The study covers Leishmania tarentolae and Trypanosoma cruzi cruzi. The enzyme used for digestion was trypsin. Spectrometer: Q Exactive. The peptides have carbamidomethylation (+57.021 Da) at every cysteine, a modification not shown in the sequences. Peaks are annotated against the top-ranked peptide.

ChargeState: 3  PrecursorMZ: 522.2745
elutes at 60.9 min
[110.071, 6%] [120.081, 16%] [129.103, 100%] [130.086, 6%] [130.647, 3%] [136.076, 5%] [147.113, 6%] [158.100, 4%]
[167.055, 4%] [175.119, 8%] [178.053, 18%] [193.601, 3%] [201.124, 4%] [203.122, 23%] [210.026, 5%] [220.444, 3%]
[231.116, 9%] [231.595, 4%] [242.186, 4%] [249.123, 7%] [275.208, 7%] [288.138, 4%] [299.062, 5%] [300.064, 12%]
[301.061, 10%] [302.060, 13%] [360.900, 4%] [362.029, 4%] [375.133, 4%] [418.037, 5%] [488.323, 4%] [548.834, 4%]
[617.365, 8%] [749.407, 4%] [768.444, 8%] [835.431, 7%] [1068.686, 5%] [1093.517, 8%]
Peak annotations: y(1)-18 (129.103) | y(1)-17 (130.086) | y(1) (147.113) | b(2) (242.186) | y(2) (275.208) | y(4) (488.323) | y(5) (617.365) | y(7) (835.431) | y(9) (1093.517)
First choice: LKMVEESMENVKK
How sure: 0.90
Mods: none
Calculated monoisotopic mass: 1563.8001 Da
Share of listed intensity explained: 43%
Protein match: Large ribosomal subunit protein uL29m (LtaPh_0402500, A0A640K7U3)
Species: Leishmania tarentolae
Observed mass: 1563.802 Da
Residues whose order the peaks leave open: L1-K2, M3-V4, S7-M8, N10-V11